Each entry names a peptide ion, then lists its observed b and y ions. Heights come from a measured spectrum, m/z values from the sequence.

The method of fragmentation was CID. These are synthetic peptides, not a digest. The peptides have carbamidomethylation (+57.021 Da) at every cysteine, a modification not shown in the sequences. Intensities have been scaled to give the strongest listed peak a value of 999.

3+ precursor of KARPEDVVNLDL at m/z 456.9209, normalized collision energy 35
132.102=13 (y1)
200.139=1 (b2)
227.150=1 (b4++)
247.129=44 (y2)
349.185=1 (b6++)
356.240=2 (b3)
360.213=8 (y3)
398.719=7 (b7++)
448.253=46 (b8++)
474.256=5 (y4)
505.275=78 (b9++)
561.817=158 (b10++)
573.324=1 (y5)
582.336=1 (b5)
585.312=1 (y10++)
619.330=999 (b11++)
672.393=1 (y6)
697.363=1 (b6)
787.420=1 (y7)
796.431=1 (b7)
895.500=1 (b8)
1009.543=1 (b9)

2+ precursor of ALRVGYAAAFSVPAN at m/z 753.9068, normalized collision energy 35
301.151=369 (y3)
341.230=8 (b3)
366.214=1 (b7++)
400.219=24 (y4)
437.251=5 (b9++)
440.298=7 (b4)
487.251=18 (y5)
497.319=8 (b5)
510.785=10 (b10++)
554.301=15 (b11++)
603.835=29 (b12++)
634.320=41 (y6)
652.362=23 (b13++)
660.383=18 (b6)
661.846=10 (y13++)
687.880=37 (b14++)
705.357=24 (y7)
718.388=5 (y14++)
731.420=27 (b7)
776.394=7 (y8)
802.457=52 (b8)
847.431=7 (y9)
873.494=84 (b9)
1010.494=3 (y10)
1020.562=114 (b10)
1067.516=5 (y11)
1107.595=45 (b11)
1166.584=6 (y12)
1206.663=999 (b12)
1303.716=1 (b13)
1322.685=1 (y13)
1374.753=2 (b14)

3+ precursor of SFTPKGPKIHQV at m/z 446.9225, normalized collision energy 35
192.106=1 (y3++)
235.108=132 (b2)
246.145=44 (y2)
312.695=1 (y5++)
336.155=56 (b3)
361.221=8 (y6++)
383.204=13 (y3)
389.732=26 (y7++)
422.240=3 (b8++)
433.208=3 (b4)
453.780=60 (y8++)
478.782=2 (b9++)
496.288=14 (y4)
502.306=423 (y9++)
547.311=192 (b10++)
552.830=999 (y10++)
561.303=2 (b5)
611.341=89 (b11++)
618.325=8 (b6)
624.383=3 (y5)
626.364=46 (y11++)
715.377=1 (b7)
721.436=5 (y6)
778.457=23 (y7)
843.472=1 (b8)
906.552=1 (y8)
956.556=1 (b9)
1003.605=1 (y9)
1093.615=1 (b10)

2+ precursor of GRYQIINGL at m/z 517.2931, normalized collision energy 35
189.123=173 (y2)
214.130=24 (b2)
253.130=1 (b4++)
303.166=423 (y3)
309.672=10 (b5++)
366.214=121 (b6++)
377.193=19 (b3)
416.250=254 (y4)
423.235=138 (b7++)
451.746=514 (b8++)
488.782=36 (y8++)
505.252=153 (b4)
529.334=92 (y5)
618.336=777 (b5)
657.393=11 (y6)
731.420=999 (b6)
820.456=29 (y7)
845.463=412 (b7)
902.484=76 (b8)
976.557=1 (y8)

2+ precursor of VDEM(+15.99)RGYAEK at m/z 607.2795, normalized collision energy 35
215.103=24 (b2)
276.155=47 (y2)
284.142=1 (y5++)
324.145=3 (b5++)
344.145=18 (b3)
347.193=66 (y3)
362.193=2 (y6++)
434.187=7 (b7++)
435.711=173 (y7++)
469.705=14 (b8++)
491.181=183 (b4)
500.232=999 (y8++)
510.256=16 (y4)
534.227=21 (b9++)
557.745=155 (y9++)
567.277=77 (y5)
647.282=27 (b5)
704.303=14 (b6)
723.378=24 (y6)
867.367=106 (b7)
870.414=29 (y7)
938.404=154 (b8)
999.456=15 (y8)
1067.446=277 (b9)
1114.483=5 (y9)

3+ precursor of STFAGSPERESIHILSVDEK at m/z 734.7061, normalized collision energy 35
276.155=113 (y2)
289.145=4 (y5++)
336.155=19 (b3)
391.182=15 (y3)
402.229=10 (y7++)
407.193=14 (b4)
464.214=15 (b5)
467.225=12 (b9++)
470.759=98 (y8++)
490.251=16 (y4)
527.301=32 (y9++)
531.746=14 (b10++)
551.246=33 (b6)
570.817=36 (y10++)
575.262=26 (b11++)
577.283=54 (y5)
635.338=29 (y11++)
648.299=20 (b7)
690.367=175 (y6)
700.334=268 (b13++)
713.388=89 (y12++)
756.876=210 (b14++)
777.910=22 (y13++)
803.451=121 (y7)
813.418=163 (b15++)
826.436=319 (y14++)
856.934=48 (b16++)
869.952=136 (y15++)
898.463=359 (y16++)
906.468=25 (b17++)
933.981=249 (y17++)
940.510=86 (y8)
963.981=999 (b18++)
1007.516=269 (y18++)
1028.503=117 (b19++)
1053.594=15 (y9)
1062.485=29 (b10)
1140.626=7 (y10)
1149.517=23 (b11)
1262.601=93 (b12)
1269.668=6 (y11)
1399.660=12 (b13)
1425.770=1 (y12)
1512.744=5 (b14)
1738.897=1 (y15)

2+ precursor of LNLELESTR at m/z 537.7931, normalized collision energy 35
175.119=23 (y1)
228.134=516 (b2)
276.167=56 (y2)
303.166=1 (y5++)
341.218=216 (b3)
363.199=276 (y3)
424.230=95 (y7++)
470.261=289 (b4)
481.251=76 (y8++)
492.241=536 (y4)
583.345=157 (b5)
605.325=801 (y5)
712.388=106 (b6)
734.368=777 (y6)
799.420=27 (b7)
847.452=999 (y7)
900.467=13 (b8)
961.495=68 (y8)

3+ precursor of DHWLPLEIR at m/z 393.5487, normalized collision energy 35
127.050=2 (b2++)
175.119=359 (y1)
209.126=42 (y3++)
220.090=6 (b3++)
253.093=133 (b2)
276.632=29 (b4++)
288.203=367 (y2)
314.195=999 (y5++)
325.158=563 (b5++)
381.700=390 (b6++)
417.246=967 (y3)
439.172=104 (b3)
446.222=306 (b7++)
463.777=103 (y7++)
530.330=242 (y4)
532.306=32 (y8++)
552.257=710 (b4)
627.382=134 (y5)
649.309=240 (b5)
740.466=1 (y6)
762.393=51 (b6)
891.436=4 (b7)

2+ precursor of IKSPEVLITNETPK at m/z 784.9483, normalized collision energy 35
242.186=160 (b2)
244.166=83 (y2)
329.218=229 (b3)
345.213=60 (y3)
384.237=5 (b7++)
426.271=9 (b4)
458.261=5 (y8++)
474.256=18 (y4)
491.303=6 (b9++)
507.795=5 (y9++)
548.324=32 (b10++)
555.314=33 (b5)
572.316=6 (y10++)
588.299=80 (y5)
620.843=76 (y11++)
654.382=89 (b6)
663.369=15 (b12++)
664.359=231 (y12++)
689.346=299 (y6)
711.896=9 (b13++)
728.406=225 (y13++)
767.466=302 (b7)
802.430=251 (y7)
880.550=121 (b8)
915.515=321 (y8)
981.598=39 (b9)
1014.583=132 (y9)
1095.641=16 (b10)
1143.626=37 (y10)
1224.683=68 (b11)
1240.678=977 (y11)
1325.731=100 (b12)
1327.710=999 (y12)
1422.784=4 (b13)
1455.805=2 (y13)

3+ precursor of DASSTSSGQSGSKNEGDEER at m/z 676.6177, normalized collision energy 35
217.106=1 (y3++)
274.103=72 (b3)
304.162=22 (y2)
361.135=19 (b4)
367.651=1 (y6++)
424.673=14 (y7++)
433.204=29 (y3)
462.183=30 (b5)
488.720=23 (y8++)
532.236=15 (y9++)
548.231=12 (y4)
549.215=30 (b6)
560.747=52 (y10++)
590.757=30 (b13++)
604.263=70 (y11++)
605.253=163 (y5)
636.247=31 (b7)
647.779=35 (b14++)
668.292=13 (y12++)
693.269=3 (b8)
696.803=288 (y13++)
712.300=147 (b15++)
734.295=25 (y6)
740.319=311 (y14++)
740.811=311 (b16++)
783.835=699 (y15++)
798.324=14 (b17++)
821.327=14 (b9)
834.359=568 (y16++)
848.338=38 (y7)
862.846=16 (b18++)
877.875=752 (y17++)
908.359=14 (b10)
921.391=999 (y18++)
927.367=10 (b19++)
956.909=1 (y19++)
965.381=3 (b11)
1052.413=3 (b12)
1063.465=1 (y9)
1120.487=1 (y10)
1180.508=3 (b13)
1207.519=1 (y11)
1335.577=1 (y12)
1392.599=1 (y13)
1423.593=1 (b15)

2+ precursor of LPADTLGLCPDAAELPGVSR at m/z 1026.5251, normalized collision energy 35
361.219=6 (y3)
397.208=34 (b4)
418.241=23 (y4)
498.256=92 (b5)
515.294=682 (y5)
556.291=5 (y11++)
611.340=68 (b6)
628.378=252 (y6)
636.306=16 (y12++)
668.361=89 (b7)
721.359=16 (y14++)
757.420=165 (y7)
777.901=14 (y15++)
781.445=192 (b8)
828.425=211 (y16++)
828.457=211 (y8)
899.495=294 (y9)
921.457=30 (y18++)
941.476=247 (b9)
969.983=98 (y19++)
1014.521=49 (y10)
1038.529=14 (b10)
1111.574=999 (y11)
1153.556=103 (b11)
1224.593=34 (b12)
1271.605=805 (y12)
1295.630=58 (b13)
1384.689=121 (y13)
1424.673=161 (b14)
1441.710=515 (y14)
1537.757=301 (b15)
1554.794=74 (y15)
1655.842=60 (y16)
1691.831=11 (b17)
1770.869=22 (y17)
1790.899=85 (b18)
1841.906=15 (y18)
1877.931=8 (b19)

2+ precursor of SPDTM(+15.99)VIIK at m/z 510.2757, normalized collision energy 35
147.113=36 (y1)
185.092=127 (b2)
260.197=160 (y2)
300.119=116 (b3)
310.196=1 (y5++)
360.720=10 (y6++)
373.281=118 (y3)
401.167=51 (b4)
418.233=107 (y7++)
466.760=999 (y8++)
472.349=94 (y4)
548.202=36 (b5)
619.385=164 (y5)
647.271=72 (b6)
720.432=268 (y6)
760.355=180 (b7)
835.459=608 (y7)
873.439=210 (b8)
932.512=15 (y8)

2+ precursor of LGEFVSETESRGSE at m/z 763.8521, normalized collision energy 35
235.092=4 (y2)
292.114=18 (y3)
300.155=42 (b3)
383.172=2 (y7++)
447.224=80 (b4)
448.215=63 (y4)
491.210=2 (y9++)
535.247=219 (y5)
540.744=5 (y10++)
546.292=159 (b5)
614.278=16 (y11++)
618.299=70 (b11++)
633.324=40 (b6)
646.810=58 (b12++)
664.290=136 (y6)
678.799=17 (y12++)
690.326=283 (b13++)
707.310=13 (y13++)
762.367=1 (b7)
765.337=5 (y7)
863.415=31 (b8)
894.380=187 (y8)
981.412=999 (y9)
992.457=57 (b9)
1079.489=20 (b10)
1080.480=230 (y10)
1227.549=86 (y11)
1235.590=114 (b11)
1292.612=33 (b12)
1356.591=5 (y12)
1379.644=13 (b13)
1413.613=7 (y13)

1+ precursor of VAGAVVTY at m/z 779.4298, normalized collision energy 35
228.134=26 (b3)
283.129=39 (y2)
299.171=253 (b4)
382.197=156 (y3)
398.240=830 (b5)
481.266=573 (y4)
497.308=999 (b6)
552.303=55 (y5)
598.356=401 (b7)
609.324=56 (y6)
680.361=17 (y7)